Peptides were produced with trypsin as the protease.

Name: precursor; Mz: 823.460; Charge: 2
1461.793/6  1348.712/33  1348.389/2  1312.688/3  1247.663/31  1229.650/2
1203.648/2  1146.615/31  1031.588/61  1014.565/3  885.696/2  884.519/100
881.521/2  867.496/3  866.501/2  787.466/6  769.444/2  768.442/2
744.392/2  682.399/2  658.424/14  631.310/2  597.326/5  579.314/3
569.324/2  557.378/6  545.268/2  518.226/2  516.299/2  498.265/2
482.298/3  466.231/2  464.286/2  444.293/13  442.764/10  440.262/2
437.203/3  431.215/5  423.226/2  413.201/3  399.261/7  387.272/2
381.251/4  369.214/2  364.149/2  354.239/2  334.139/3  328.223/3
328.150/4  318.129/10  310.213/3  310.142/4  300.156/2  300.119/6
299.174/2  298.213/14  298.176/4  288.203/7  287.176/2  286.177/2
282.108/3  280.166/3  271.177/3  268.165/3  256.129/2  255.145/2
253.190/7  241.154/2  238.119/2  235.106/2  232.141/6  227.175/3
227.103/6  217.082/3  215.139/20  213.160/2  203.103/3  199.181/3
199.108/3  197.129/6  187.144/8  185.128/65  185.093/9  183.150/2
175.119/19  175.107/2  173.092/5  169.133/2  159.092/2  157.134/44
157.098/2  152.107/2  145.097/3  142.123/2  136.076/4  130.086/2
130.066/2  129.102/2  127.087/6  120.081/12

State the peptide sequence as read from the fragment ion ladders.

The precursor, m/z 823.460 with charge state 2+, has neutral mass 1644.905 Da.

y series, reading in from the C-terminus, initial value water plus a proton (19.018):
y1 175.119: +156.101 = R
y2 288.203: +113.084 = L/I
y3 387.272: +99.069 = V
y4 444.293: +57.021 = G
y5 557.378: +113.085 = L/I
y6 658.424: +101.046 = T
y7 787.466: +129.042 = E
y8 884.519: +97.053 = P
y9 1031.588: +147.069 = F
y10 1146.615: +115.027 = D
y11 1247.663: +101.048 = T
y12 1348.712: +101.049 = T
y13 1461.793: +113.081 = L/I
Gap from the last y ion to MH+: 184.12 = a gap that could be A + L/I

Series: b; read from: N-terminus; start: a proton (1.007):
b2 185.128: +184.121 = a gap that could be A + L/I
b3 298.213: +113.085 = L/I
b4 399.261: +101.048 = T

These steps get as far as {184.121}LTTDFPETLGVLR, leaving the gaps open. Any L could be I.

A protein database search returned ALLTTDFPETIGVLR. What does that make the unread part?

The gap of 184.121 is AL, calculated 184.121.
Total: 1644.909 Da calculated, 1644.905 Da from the precursor.

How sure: 0.99
Matched peaks: [(884.519, "y8"), (185.128, "b2"), (1031.588, "y9"), (157.134, "a2"), (1348.712, "y12"), (1146.615, "y10"), (1247.663, "y11"), (215.139, "internal-LT"), (175.119, "y1"), (658.424, "y6"), (298.213, "b3"), (444.293, "y4"), (120.081, "F immonium"), (318.129, "internal-TTD"), (442.764, "y8++"), (185.093, "internal-TT-H2O"), (187.144, "internal-LT-CO"), (288.203, "y2"), (399.261, "b4"), (787.466, "y7"), (557.378, "y5"), (300.119, "internal-TTD-H2O"), (227.103, "internal-PE"), (1461.793, "y13"), (197.129, "internal-LT-H2O"), (431.215, "internal-LTTD"), (597.326, "b6-H2O"), (381.251, "b4-H2O"), (328.150, "internal-PET"), (310.142, "internal-PET-H2O"), (310.213, "internal-LLT-H2O"), (227.175, "internal-LL"), (199.108, "internal-PE-CO"), (203.103, "internal-TT"), (217.082, "internal-TD"), (867.496, "y8-NH3"), (199.181, "internal-LL-CO"), (1014.565, "y9-NH3"), (482.298, "b5-H2O"), (328.223, "internal-LLT"), (271.177, "y2-NH3"), (1229.650, "y11-H2O"), (129.102, "internal-GV-CO"), (364.149, "internal-TDF"), (866.501, "y8-H2O"), (213.160, "internal-VL"), (387.272, "y3"), (516.299, "y9++"), (744.392, "b7-H2O"), (175.107, "internal-TT-CO"), (157.098, "internal-GV")]